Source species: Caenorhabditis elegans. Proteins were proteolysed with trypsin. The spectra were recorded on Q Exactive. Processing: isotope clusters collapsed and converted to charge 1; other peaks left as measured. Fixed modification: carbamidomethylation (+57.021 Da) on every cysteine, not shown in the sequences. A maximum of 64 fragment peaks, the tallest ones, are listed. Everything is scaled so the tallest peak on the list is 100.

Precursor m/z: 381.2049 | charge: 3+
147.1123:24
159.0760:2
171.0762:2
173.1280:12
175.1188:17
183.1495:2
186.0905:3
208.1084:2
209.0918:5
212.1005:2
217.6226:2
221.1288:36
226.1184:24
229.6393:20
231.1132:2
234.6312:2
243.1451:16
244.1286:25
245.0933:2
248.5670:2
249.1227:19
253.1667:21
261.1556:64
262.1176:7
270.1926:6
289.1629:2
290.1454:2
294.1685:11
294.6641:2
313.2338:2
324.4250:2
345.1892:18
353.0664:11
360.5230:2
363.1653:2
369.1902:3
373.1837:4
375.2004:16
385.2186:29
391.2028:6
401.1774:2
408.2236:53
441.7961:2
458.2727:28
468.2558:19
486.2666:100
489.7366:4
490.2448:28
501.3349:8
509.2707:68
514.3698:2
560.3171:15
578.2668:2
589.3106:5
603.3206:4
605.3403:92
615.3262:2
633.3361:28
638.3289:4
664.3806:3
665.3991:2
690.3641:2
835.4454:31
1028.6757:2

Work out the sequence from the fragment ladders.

The precursor, m/z 381.2049 with charge state 3+, has neutral mass 1140.593 Da.

y ions: C-terminus first, starting mass water plus a proton (19.018):
y1 147.1123: +128.0945 = K
y2 261.1556: +114.0433 = N
y3 408.2236: +147.0680 = F
y4 509.2707: +101.0471 = T
Last y ion to MH+: 632.33 = residues left unassigned

b series read N-terminus first; origin at a proton (1.007):
b2 270.1926: +269.1853 = a gap, perhaps L/I + R
b3 385.2186: +115.0260 = D
b4 486.2666: +101.0480 = T
b5 633.3361: +147.0695 = F

Result: [269.1853 Da]DTFTFNK, incomplete where a mass is shown.

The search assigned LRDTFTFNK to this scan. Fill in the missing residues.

- LR: calculated 269.185, observed 269.1853
The peptide's calculated mass is 1140.593 Da.

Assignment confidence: 99%
Peak identities: 147.1123 y1, 261.1556 y2, 408.2236 y3, 509.2707 y4, 270.1926 b2, 385.2186 b3, 486.2666 b4, 633.3361 b5, 243.1451 y2-H2O, 244.1286 y2-NH3, 638.3289 y5-H2O, 253.1667 b2-NH3, 468.2558 b4-H2O, 234.6312 b4-H2O++, 615.3262 b5-H2O, 489.7366 b8-NH3++, 458.2727 a4, 605.3403 a5, 375.2004 parent-H2O+++, 221.1288 internal TF-CO, 231.1132 internal TF-H2O, 249.1227 internal TF, 262.1176 internal FN, 363.1653 internal TFN, 373.1837 internal RDT